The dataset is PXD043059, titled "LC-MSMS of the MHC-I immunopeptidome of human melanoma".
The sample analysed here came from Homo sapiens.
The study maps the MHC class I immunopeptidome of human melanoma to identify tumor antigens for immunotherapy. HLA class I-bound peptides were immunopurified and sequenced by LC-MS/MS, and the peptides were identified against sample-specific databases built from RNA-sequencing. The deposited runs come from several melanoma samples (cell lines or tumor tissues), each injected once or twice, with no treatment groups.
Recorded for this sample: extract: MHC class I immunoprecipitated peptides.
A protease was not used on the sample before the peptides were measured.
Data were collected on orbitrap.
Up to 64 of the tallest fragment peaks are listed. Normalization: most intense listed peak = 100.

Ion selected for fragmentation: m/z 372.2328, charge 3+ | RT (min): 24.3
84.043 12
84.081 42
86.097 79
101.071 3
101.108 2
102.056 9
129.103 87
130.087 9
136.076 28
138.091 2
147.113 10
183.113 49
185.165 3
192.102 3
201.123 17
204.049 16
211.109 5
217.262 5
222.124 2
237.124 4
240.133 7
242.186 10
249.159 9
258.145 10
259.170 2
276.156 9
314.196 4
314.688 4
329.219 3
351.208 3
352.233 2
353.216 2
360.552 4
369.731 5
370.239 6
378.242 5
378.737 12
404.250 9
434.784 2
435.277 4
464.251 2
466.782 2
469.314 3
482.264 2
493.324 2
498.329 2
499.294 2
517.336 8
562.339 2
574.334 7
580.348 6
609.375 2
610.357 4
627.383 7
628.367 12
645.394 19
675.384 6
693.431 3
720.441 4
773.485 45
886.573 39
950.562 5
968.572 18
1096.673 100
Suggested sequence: EVIKQLKEK
Probability correct: 0.99
Elemental formula: C50H91N13O15; Calculated monoisotopic mass: 1113.6758 Da; Intensity explained: 65%; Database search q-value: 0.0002; Protein match: Ribosome maturation protein SBDS (SBDS, Q9Y3A5); Protein positions: 156-164; Residues the ladder does not order: none
Peak assignments: y(1)-H2O 129.10, immonium L/I 86.10, y(6) 773.49, immonium K-NH3 84.08, y(7) 886.57, y(5) 645.39, b(8) 968.57, a(2) 201.12, y(6)-NH3 2+ 378.74, immonium E-H2O 84.04, y(5)-NH3 628.37, y(1) 147.11, int IK 242.19, y(2)-H2O 258.15, y(2) 276.16, y(3) 404.25, a(1) 102.06, y(1)-NH3 130.09, y(4) 517.34, y(5)-H2O 627.38, b(5)-H2O 580.35, b(2)-H2O 211.11, y(6)-H2O 2+ 378.24, b(8)-H2O 950.56, y(5)-NH3 2+ 314.69, y(5)-H2O 2+ 314.20, y(7)-NH3 2+ 435.28, int VIKQ 469.31, b(6)-H2O 693.43, y(8) 3+ 329.22, immonium Q 101.07, y(8) 2+ 493.32, y(7)-H2O 2+ 434.78, y(4) 2+ 259.17, immonium K 101.11